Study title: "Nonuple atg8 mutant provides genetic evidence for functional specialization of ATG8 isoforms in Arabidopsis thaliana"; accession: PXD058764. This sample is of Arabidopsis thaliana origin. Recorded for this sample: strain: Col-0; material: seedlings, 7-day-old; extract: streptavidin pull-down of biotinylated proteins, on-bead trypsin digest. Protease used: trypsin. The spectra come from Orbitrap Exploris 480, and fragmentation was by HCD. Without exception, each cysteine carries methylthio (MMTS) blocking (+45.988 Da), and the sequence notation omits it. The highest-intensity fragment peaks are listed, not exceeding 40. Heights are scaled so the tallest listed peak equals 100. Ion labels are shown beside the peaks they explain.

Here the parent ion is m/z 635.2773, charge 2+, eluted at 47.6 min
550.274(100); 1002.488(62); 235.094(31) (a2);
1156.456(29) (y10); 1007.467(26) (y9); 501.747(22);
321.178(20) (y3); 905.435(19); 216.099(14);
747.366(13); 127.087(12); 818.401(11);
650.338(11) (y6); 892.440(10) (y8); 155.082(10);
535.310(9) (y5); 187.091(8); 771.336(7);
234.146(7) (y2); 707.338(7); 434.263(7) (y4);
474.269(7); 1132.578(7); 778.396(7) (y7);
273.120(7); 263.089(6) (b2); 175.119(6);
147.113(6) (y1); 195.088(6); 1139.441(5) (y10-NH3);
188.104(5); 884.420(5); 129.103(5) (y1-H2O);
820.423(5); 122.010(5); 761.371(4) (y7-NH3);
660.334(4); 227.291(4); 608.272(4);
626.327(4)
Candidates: {"ICDNQDTISSK": "99%"}
PTMs: only the fixed ones; Formula: C49H84N14O21S2; Precursor mass error: +1.9 ppm; Share of listed intensity explained: 34%; Protein match: Albumin (ALB, P02769); Protein positions: 287-297; Neutral mass: 1268.540 Da